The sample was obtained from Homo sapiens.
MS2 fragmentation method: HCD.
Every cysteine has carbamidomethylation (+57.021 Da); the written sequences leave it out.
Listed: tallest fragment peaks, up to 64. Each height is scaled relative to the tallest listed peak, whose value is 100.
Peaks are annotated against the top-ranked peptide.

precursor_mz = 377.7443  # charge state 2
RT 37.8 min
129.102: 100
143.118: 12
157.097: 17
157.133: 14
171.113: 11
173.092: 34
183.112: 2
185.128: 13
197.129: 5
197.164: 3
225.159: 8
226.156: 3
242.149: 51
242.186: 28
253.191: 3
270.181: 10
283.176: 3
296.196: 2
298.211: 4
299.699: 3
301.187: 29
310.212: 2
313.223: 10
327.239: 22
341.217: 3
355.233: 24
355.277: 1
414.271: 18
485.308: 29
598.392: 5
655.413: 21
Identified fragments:
mz,ion
173.092,y2 +PG
301.187,y3 +K
414.271,y4 +I
485.308,y5 +A
598.392,y6 +L
299.699,y6^2
655.413,y7 +G
157.097,b2 +VG
270.181,b3 +L
341.217,b4 +A
283.176,y3-H2O
129.102,a2
242.186,a3
313.223,a4
143.118,internal GL-CO
157.133,internal LA-CO
171.113,internal GL
185.128,internal LA
226.156,internal KP
242.149,internal GLA
298.211,internal LAI
355.233,internal GLAI
Proposed peptide: VGLAIKPG
Estimated probability: 99%
Alternatives: none in contention
Elemental formula: C35H63N9O9; Calculated mass: 753.4749 Da; Precursor error: -1.1 ppm; Matched intensity: 90%; Precursor neutral mass: 753.474 Da